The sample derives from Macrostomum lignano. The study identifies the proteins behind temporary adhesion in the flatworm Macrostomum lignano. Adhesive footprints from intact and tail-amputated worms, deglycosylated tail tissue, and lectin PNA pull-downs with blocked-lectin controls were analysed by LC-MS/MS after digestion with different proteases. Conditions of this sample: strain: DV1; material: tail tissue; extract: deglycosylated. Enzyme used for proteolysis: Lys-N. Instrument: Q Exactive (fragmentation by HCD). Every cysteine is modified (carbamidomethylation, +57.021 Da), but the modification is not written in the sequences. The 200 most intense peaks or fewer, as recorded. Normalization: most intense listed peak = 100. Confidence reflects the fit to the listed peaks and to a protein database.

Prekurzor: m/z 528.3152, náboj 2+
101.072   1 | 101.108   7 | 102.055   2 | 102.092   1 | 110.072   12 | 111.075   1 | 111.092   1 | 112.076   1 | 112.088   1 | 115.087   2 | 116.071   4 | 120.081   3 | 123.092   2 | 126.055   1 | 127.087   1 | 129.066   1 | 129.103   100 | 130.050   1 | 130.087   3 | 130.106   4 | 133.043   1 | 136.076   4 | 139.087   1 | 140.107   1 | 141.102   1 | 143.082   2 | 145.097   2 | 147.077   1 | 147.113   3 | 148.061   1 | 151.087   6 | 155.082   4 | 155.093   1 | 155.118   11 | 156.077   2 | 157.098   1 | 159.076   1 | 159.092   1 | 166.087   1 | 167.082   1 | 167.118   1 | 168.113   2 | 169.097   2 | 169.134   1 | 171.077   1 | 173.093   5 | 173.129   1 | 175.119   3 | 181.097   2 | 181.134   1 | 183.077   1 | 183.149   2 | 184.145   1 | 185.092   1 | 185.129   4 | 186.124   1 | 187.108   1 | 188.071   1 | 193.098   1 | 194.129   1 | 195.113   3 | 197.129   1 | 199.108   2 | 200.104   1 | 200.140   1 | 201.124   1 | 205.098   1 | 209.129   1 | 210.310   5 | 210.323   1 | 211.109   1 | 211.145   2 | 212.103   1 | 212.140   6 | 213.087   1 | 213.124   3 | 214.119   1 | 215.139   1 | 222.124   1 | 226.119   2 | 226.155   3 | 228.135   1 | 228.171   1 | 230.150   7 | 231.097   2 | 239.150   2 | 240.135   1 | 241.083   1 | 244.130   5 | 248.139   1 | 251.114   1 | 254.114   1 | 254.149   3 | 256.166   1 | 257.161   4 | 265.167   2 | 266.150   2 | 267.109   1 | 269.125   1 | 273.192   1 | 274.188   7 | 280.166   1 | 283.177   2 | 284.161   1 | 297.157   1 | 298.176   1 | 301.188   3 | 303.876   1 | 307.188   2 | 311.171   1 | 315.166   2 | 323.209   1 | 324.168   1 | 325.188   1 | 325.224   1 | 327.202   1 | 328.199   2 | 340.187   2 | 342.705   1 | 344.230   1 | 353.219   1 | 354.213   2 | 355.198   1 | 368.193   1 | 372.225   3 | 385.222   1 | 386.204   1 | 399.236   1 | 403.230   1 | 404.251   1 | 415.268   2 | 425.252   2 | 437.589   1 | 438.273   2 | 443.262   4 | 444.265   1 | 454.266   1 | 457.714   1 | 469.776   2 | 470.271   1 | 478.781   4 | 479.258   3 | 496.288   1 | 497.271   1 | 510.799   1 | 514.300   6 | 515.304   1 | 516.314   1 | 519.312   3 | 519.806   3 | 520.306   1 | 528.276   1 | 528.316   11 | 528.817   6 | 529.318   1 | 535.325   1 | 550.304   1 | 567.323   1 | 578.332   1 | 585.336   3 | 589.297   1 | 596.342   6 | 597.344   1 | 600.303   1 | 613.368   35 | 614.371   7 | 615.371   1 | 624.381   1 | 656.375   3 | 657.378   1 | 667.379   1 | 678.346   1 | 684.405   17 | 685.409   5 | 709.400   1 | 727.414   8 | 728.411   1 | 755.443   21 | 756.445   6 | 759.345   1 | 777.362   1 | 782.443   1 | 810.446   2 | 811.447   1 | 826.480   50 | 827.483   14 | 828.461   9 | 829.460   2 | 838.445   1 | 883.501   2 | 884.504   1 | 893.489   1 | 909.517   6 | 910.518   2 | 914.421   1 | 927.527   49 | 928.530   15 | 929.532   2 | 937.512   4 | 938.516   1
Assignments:
y(2) +RV 274.188
y(3) +E 403.230
y(4) +I 516.314
y(5) +P 613.368
y(5)^2 307.188
y(6) +A 684.405
y(6)^2 342.705
y(7) +A 755.443
y(8) +A 826.480
y(9) +T 927.527
b(2) +KT 230.150
b(3) +A 301.188
b(4) +A 372.225
b(5) +A 443.262
b(7)^2 +PI 327.202
b(8) +E 782.443
b(9)^2 +R 469.776
y(2)-17 257.161
y(3)-18 385.222
y(3)-17 386.204
y(5)-17 596.342
y(6)-17 667.379
y(9)-18 909.517
b(2)-18 212.140
b(2)-17 213.124
b(3)-18 283.177
b(3)-17 284.161
b(4)-18 354.213
b(4)-17 355.198
b(5)-18 425.252
a(1) 101.108
a(3) 273.192
a(4) 344.230
a(5) 415.268
precursor-18^2 519.312
precursor-17^2 519.806
precursor^2 528.316
AA-28 internal 115.087
AP-28 internal 141.102
AA internal 143.082
TA-28 internal 145.097
TA-18 internal 155.082
AP internal 169.097
TA internal 173.093
PI-28 internal 183.149
PI internal 211.145
AAA internal 214.119
TAA-18 internal 226.119
AAP internal 240.135
TAA internal 244.130
AAAP internal 311.171
TAAA internal 315.166
PIE internal 340.187
AAPI internal 353.219
IER internal 399.236
PIER internal 496.288
imm(E) 102.055
imm(R-17) 112.088
b(5) 13C 444.265
precursor-17^2 13C 520.306
precursor^2 13C 528.817
precursor^2 13C2 529.318
y(5)-17 13C 597.344
y(5) 13C 614.371
y(5) 13C2 615.371
y(6) 13C 685.409
y(7) 13C 756.445
y(8) 13C 827.483
y(9)-18 13C 910.518
y(9) 13C 928.530
y(9) 13C2 929.532
Proposed sequence: KTAAAPIERV
Match confidence: high
Modified residues: none
Chemical formula: C46H82N14O14
Calculated mass: 1054.6135 Da
Mass error: +2.2 ppm
Bond coverage: 9 of 9
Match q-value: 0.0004
From protein: ADP/ATP translocase (BOX15_Mlig015634g1, A0A267FYQ0)
Species: Macrostomum lignano
Observed mass: 1054.616 Da
Order not fixed by the main ion series: none